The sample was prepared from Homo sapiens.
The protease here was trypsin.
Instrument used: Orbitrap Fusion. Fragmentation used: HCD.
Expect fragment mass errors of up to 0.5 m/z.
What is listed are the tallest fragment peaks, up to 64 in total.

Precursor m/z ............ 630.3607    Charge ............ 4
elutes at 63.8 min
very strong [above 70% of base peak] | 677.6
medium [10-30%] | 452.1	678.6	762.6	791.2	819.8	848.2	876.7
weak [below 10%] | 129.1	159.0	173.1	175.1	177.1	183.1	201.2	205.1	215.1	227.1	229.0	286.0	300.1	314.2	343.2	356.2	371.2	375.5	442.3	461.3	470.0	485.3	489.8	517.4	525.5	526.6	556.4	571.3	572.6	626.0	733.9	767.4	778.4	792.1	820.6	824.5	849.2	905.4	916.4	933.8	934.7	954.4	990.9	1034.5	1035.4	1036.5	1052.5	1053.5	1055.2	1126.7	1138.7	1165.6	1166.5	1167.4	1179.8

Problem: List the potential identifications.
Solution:
1) SVRVPNGGGGGGGLPISTVREVALLR, probability 99%

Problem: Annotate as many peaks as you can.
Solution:
a2	159.0
y1	175.1
y3^2+	201.2
b3	343.2
b4	442.3
y10^2+	572.6
precursor-H2O^4+	626.0
y12^2+	677.6
y13^2+	733.9
y14^2+	762.6
b8	767.4
y15^2+	791.2
y16^2+	819.8
b9	824.5
y17^2+	848.2
y18^2+	876.7
b13-H2O	1034.5
b13-NH3	1035.4
b13-NH3 iso1	1036.5
b13	1052.5
b14	1165.6
b14 iso1	1166.5